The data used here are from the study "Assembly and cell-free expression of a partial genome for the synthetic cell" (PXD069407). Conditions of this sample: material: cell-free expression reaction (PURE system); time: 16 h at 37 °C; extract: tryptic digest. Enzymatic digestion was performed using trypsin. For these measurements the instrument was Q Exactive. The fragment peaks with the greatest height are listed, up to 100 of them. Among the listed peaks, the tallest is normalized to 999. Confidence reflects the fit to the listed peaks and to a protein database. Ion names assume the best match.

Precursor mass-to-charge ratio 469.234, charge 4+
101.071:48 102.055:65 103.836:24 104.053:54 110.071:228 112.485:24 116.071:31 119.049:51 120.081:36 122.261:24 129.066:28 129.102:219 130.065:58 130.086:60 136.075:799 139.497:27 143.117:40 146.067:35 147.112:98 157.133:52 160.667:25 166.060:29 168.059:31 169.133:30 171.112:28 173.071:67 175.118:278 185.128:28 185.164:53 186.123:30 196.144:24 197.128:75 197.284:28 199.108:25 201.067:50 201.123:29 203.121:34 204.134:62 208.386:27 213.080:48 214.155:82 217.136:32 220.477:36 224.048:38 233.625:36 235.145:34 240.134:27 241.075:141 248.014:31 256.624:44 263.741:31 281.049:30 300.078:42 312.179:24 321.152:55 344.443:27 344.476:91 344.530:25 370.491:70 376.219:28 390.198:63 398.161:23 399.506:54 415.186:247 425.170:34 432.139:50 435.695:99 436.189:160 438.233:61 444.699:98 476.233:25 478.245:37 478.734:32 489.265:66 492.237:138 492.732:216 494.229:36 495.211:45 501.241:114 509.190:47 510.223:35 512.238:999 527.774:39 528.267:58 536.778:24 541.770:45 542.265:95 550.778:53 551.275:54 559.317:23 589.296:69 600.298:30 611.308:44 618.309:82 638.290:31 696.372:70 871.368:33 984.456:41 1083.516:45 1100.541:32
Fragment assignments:
101.071	a1
102.055	immonium E
110.071	immonium H
136.075	immonium Y
157.133	LA-CO internal
169.133	VP-CO internal
175.118	y1
185.128	LA internal
197.128	VP internal
201.067	PC internal
213.080	CH-CO internal
214.155	a2
241.075	CH internal
256.624	y4(2+)
312.179	y2
376.219	LVY internal
398.161	y3-NH3
415.186	y3
435.695	b8-H2O(2+)
436.189	b8-NH3(2+)
444.699	b8(2+)
492.237	b9-H2O(2+)
492.732	b9-NH3(2+)
494.229	y4-H2O
495.211	y4-NH3
501.241	b9(2+)
512.238	y4
541.770	b10-H2O(2+)
542.265	b10-NH3(2+)
550.778	b10(2+)
551.275	b10(2+) 13C
611.308	y5
618.309	y10-NH3(2+)
871.368	b8-NH3
984.456	b9-NH3
1083.516	b10-NH3
1100.541	b10
Interpretation: QLAHDGHELVYVPCHR, firm, 99%
Mods: none
Elemental formula: C82H124N26O23S
Theoretical neutral mass: 1872.9053 Da
From protein: Glycerol-3-phosphate acyltransferase (plsB, P58130)
Protein positions: 292-307
Measured neutral mass: 1872.907 Da
Residues whose order the peaks leave open: Q1-E8